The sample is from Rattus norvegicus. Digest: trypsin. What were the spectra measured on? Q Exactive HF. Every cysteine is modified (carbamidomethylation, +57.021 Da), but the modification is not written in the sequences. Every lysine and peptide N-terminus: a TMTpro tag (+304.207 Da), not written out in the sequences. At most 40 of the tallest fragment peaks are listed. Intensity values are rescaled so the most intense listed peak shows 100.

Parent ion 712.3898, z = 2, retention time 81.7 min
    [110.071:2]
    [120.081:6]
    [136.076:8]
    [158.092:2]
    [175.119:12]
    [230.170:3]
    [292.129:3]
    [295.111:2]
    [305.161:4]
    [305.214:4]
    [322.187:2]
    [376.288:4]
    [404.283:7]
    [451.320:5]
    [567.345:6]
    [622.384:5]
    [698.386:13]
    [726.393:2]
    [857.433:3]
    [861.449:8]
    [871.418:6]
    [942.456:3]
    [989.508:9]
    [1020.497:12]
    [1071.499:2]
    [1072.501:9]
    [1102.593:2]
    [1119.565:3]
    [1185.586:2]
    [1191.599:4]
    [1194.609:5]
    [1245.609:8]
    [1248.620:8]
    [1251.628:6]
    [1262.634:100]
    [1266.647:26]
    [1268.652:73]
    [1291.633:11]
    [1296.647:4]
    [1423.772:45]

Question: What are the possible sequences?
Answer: VYMYQLFR
Probability: 0.99
Lower-ranked matches: none in contention

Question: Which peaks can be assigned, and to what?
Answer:
y_1+ +R	175.119
y_2+ +F	322.187
y_5+ +YQL	726.393
y_6+ +M	857.433
y_7+ +Y	1020.497
b_1+ +V	404.283
b_2+ +Y	567.345
b_3+ +M	698.386
b_4+ +Y	861.449
b_5+ +Q	989.508
b_6+ +L	1102.593
y_1-NH3+	158.092
y_2-NH3+	305.161
a_1+	376.288
p+	1423.772
F immonium	120.081
Y immonium	136.076
whole tag	305.214